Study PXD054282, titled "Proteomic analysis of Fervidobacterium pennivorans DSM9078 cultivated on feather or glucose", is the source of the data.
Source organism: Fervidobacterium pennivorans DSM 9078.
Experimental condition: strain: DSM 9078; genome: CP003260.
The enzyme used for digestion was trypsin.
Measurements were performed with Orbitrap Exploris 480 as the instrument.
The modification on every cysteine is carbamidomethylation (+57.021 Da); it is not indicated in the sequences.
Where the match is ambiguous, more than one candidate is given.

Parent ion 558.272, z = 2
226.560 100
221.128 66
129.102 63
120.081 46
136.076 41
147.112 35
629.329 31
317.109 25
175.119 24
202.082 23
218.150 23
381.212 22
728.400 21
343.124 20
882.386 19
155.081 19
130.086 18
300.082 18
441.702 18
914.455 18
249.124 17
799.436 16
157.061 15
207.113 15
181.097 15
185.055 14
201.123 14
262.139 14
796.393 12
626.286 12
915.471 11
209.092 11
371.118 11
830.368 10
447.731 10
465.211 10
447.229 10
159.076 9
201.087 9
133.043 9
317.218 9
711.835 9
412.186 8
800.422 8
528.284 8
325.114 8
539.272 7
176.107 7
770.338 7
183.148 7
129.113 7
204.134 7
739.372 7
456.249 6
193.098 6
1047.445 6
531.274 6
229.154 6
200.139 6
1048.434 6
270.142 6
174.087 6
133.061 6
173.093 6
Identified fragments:
147.112 y1+ +K
218.150 y2+ +A
381.212 y3+ +Y
528.284 y4+ +F
629.329 y5+ +T
728.400 y6+ +V
799.436 y7+ +A
914.455 y8+ +D
202.082 b2+ +SN
317.109 b3+ +D
129.102 y1-H2O+
130.086 y1-NH3+
200.139 y2-H2O+
201.123 y2-NH3+
185.055 b2-NH3+
300.082 b3-NH3+
371.118 b4-NH3+
174.087 a2+
412.186 internal TFY
120.081 immonium F
136.076 immonium Y
Assignment: SNDAVTFYAK, 99%
Modifications: none
Formula: C50H74N12O17
Share of listed intensity explained: 44%
Species: Fervidobacterium pennivorans
Observed mass: 1114.529 Da
Cleavage: one end was not made by the enzyme
Order not fixed by the main ion series: S1-N2